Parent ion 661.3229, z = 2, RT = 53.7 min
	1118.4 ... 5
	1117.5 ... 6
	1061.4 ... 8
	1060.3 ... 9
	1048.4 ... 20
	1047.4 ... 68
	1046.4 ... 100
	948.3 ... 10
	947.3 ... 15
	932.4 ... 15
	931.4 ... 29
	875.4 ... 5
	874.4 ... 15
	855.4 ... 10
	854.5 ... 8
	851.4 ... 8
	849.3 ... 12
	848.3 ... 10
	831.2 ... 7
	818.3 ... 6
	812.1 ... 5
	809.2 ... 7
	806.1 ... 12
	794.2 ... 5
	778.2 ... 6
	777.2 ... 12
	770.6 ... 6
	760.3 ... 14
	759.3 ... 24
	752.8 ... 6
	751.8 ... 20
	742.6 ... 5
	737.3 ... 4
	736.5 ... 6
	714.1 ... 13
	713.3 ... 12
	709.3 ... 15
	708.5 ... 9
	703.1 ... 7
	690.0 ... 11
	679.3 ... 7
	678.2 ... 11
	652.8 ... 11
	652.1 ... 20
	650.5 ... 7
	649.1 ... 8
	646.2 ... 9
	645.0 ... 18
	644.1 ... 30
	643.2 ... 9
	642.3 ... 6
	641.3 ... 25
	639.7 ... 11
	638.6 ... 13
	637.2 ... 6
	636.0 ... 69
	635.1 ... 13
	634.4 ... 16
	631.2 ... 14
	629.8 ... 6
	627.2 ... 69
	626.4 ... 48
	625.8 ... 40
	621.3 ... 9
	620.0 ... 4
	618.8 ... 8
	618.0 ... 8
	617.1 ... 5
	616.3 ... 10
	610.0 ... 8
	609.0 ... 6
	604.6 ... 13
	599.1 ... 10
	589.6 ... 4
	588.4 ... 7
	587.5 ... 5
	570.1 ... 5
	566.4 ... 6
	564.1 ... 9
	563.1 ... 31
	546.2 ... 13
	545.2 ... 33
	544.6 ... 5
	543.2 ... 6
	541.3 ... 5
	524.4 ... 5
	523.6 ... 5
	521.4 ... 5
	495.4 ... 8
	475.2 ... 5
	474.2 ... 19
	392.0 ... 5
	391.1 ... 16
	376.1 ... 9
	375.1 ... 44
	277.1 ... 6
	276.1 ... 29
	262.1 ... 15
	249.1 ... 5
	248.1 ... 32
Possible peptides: {"(cam)-FADGDVDAVLSR": "more likely than not"}
Peaks accounted for: 248.1 [a2]; 262.1 [y2]; 276.1 [b2]; 375.1 [y3]; 376.1 [y3+i]; 391.1 [b3]; 392.0 [b3+i]; 474.2 [y4]; 475.2 [y4+i]; 545.2 [y5]; 546.2 [y5+i]; 563.1 [b5]; 564.1 [b5+i]; 644.1 [b6-18]; 652.1 [prec-18^2]; 759.3 [y7 or b7-18]; 777.2 [b7]; 778.2 [b7+i]; 848.3 [b8]; 874.4 [y8]; 875.4 [y8+i]; 931.4 [y9]; 932.4 [y9+i]; 947.3 [b9]; 948.3 [b9+i]; 1046.4 [y10]; 1047.4 [y10+i]; 1060.3 [b10]; 1117.5 [y11]; 1118.4 [y11+i]

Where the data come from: Cleaved with trypsin. Fragmentation technique: CID. Fragment m/z values are accurate only to about 0.5.